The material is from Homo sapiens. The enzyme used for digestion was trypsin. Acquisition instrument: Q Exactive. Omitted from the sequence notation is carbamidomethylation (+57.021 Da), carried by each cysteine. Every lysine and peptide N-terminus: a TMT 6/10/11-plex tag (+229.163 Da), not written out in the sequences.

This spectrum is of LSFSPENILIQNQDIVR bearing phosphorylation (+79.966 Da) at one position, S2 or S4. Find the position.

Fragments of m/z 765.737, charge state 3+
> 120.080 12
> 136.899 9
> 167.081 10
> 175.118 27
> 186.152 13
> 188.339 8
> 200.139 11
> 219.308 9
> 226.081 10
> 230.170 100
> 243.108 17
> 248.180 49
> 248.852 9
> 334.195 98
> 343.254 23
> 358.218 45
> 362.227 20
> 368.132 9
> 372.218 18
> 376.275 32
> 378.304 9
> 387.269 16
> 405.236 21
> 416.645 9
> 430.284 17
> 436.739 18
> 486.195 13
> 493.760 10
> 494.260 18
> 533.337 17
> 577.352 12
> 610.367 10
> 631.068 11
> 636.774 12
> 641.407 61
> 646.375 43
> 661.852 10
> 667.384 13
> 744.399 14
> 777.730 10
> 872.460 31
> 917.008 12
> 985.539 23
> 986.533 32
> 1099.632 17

It is S4, and not S2, that fits b2 at 430.284 and b3 at 577.352. The modification is on S4: LSFS(ph)PENILIQNQDIVR.

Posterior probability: 0.99
Matched peaks: immonium F = 120.080, y1 = 175.118, whole tag = 230.170, b1 = 343.254, y3 = 387.269, b2 = 430.284, QNQD internal = 486.195, b3 = 577.352, b4-H3PO4 = 646.375, y6 = 744.399, y7 = 872.460, y8 = 985.539